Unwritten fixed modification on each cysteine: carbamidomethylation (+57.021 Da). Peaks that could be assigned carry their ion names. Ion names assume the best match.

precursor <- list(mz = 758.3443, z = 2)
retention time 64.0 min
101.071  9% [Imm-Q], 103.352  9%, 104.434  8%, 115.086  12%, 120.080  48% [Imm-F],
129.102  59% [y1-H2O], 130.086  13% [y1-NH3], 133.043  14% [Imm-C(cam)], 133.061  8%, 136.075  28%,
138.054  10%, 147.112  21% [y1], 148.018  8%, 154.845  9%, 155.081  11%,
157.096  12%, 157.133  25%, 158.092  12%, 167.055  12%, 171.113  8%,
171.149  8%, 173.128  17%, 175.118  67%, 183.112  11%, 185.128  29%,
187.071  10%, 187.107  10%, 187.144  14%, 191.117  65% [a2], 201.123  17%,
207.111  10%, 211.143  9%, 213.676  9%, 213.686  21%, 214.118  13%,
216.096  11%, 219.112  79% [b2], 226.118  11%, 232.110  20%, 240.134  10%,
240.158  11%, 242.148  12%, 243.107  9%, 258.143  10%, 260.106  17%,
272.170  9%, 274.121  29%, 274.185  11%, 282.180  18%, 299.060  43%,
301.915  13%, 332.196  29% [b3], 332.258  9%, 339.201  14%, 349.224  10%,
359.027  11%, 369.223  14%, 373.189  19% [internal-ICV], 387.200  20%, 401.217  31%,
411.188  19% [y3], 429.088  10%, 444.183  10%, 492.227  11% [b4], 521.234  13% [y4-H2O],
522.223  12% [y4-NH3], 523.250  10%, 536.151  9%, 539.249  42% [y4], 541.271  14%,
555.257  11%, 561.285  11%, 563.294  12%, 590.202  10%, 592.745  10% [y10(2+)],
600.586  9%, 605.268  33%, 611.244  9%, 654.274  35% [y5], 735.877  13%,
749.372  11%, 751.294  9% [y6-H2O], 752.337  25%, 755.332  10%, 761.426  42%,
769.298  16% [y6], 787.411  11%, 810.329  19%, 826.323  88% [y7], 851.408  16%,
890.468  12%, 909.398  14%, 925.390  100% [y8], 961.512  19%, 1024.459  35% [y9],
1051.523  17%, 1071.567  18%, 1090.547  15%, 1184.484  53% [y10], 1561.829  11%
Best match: AFICVVGDDQM(diox)TK (85%); alternatively none of these (15%)
Mods: dioxidation on M11
Molecular formula: C63H102N16O23S2
Theoretical neutral mass: 1514.6745 Da
Explained intensity: 41%
Bonds covered: 10 of 12
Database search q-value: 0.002
Species: Stylophora pistillata
Precursor neutral mass: 1514.674 Da

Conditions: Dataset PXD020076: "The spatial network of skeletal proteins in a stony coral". Sample from Stylophora pistillata. Sample details: material: skeleton (cleaned skeletal powder); treatment: BS3 cross-linking; extract: EDTA-insoluble skeletal organic matrix. Enzyme: trypsin. Instrument used: Q Exactive HF.